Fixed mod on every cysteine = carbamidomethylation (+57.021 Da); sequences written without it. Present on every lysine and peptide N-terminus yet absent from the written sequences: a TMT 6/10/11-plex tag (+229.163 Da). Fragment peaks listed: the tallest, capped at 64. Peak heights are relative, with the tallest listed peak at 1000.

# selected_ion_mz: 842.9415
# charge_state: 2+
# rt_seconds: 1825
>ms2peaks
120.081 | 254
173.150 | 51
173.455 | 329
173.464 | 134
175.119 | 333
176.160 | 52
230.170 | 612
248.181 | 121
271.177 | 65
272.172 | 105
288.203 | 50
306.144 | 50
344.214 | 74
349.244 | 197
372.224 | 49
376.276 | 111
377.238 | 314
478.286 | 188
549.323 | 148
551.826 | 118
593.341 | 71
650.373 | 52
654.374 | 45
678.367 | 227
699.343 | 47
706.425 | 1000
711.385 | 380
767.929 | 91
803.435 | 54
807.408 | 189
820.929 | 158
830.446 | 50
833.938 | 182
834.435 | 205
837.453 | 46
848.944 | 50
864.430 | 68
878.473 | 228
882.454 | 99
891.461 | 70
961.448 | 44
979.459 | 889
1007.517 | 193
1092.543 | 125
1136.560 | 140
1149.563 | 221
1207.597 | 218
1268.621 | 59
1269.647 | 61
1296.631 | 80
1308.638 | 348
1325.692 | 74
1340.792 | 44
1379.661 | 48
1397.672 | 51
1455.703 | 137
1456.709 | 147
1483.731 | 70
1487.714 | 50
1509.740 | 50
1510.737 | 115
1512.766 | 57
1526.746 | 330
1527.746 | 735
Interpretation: FTAEEGDLGFTLR
How sure: 99%
Chemical formula: C73[13C]4H118N17[15N]O24; Theoretical neutral mass: 1683.8671 Da; Error: +0.8 ppm; Share of listed intensity explained: 63%; Neutral mass: 1683.868 Da; Residues whose order the peaks leave open: none
Peak assignments: 120.08 = immonium F, 175.12 = y1, 230.17 = intact tag, 271.18 = y2-17, 288.20 = y2, 306.14 = int(GFT), 349.24 = a1, 372.22 = y3-17, 377.24 = b1, 478.29 = b2, 549.32 = b3, 593.34 = y5, 650.37 = a4, 678.37 = b4, 706.43 = y6, 803.44 = y7-18, 807.41 = b5, 833.94 = p-18^2+, 834.44 = p-17^2+, 864.43 = b6, 878.47 = y8, 961.45 = b7-18, 979.46 = b7, 1007.52 = y9, 1092.54 = b8, 1136.56 = y10, 1149.56 = b9, 1207.60 = y11, 1296.63 = b10, 1308.64 = y12, 1379.66 = b11-18, 1397.67 = b11

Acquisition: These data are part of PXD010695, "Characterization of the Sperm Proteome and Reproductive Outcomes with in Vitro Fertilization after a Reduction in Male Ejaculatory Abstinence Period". The sample originates from Homo sapiens. Sample conditions: material: sperm from semen; clinical group: normal. The proteins were cleaved with trypsin. Fragmentation: HCD; instrument: Orbitrap Fusion.